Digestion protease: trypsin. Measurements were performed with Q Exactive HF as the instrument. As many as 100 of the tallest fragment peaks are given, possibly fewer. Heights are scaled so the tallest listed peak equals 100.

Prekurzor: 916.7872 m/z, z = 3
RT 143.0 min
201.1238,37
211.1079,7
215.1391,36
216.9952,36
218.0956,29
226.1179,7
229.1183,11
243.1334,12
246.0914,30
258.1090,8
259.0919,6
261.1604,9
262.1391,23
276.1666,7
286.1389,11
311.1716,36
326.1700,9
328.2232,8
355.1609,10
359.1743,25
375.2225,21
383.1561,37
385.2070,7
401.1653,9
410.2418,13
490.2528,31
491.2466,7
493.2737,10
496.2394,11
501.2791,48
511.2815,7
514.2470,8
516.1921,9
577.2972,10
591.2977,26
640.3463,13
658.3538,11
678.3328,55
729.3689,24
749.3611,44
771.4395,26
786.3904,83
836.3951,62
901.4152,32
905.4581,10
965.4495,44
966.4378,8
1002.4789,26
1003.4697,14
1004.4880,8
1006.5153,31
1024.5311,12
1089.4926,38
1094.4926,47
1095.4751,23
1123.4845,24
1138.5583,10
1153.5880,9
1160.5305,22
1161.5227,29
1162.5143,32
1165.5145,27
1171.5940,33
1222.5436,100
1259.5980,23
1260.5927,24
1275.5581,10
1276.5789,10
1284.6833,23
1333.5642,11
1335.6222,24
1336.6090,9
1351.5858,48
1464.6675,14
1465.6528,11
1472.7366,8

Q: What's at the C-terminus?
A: K = lysine.

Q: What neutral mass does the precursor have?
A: Using (m/z − 1.00728) × 3, the mass is 2747.340 Da.

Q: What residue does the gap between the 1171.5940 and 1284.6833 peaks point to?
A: The distance between the peaks is 113.0893, which fits the residue mass of leucine or isoleucine (L/I), 113.0841.

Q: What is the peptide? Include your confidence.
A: EVGDLPVNVTFIIEGAEESASTDLDK (very strong, 99%)

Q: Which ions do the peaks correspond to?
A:
y2: 262.1391
y3: 375.2225
y4: 490.2528
y5: 591.2977
y6: 678.3328
y7: 749.3611
y8: 836.3951
y9: 965.4495
y10: 1094.4926
y11: 1165.5145
y12: 1222.5436
y13: 1351.5858
y14: 1464.6675
b2: 229.1183
b3: 286.1389
b4: 401.1653
b5: 514.2470
b10: 1024.5311
b11: 1171.5940
b12: 1284.6833
y13-H2O: 1333.5642
b2-H2O: 211.1079
b4-H2O: 383.1561
b5-H2O: 496.2394
b10-H2O: 1006.5153
b11-H2O: 1153.5880
a2: 201.1238
internal-IE-CO: 215.1391
internal-IE: 243.1334
internal-EGA: 258.1090
internal-EE: 259.0919
internal-FI: 261.1604
internal-PVN: 311.1716
internal-DLP: 326.1700
internal-VGDL: 385.2070
internal-PVNV: 410.2418
internal-PVNVTF: 658.3538

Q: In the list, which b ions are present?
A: b2, b3, b4, b5, b10, b11 and b12.

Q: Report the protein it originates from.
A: M20/M25/M40 family metallo-hydrolase (IGS65_008925, A0AAX1K211), residues 141 to 166 (shared; other genes: 1).

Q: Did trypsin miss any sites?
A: Count: 0.

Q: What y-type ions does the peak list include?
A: y2, y3, y4, y5, y6, y7, y8, y9, y10, y11, y12, y13 and y14.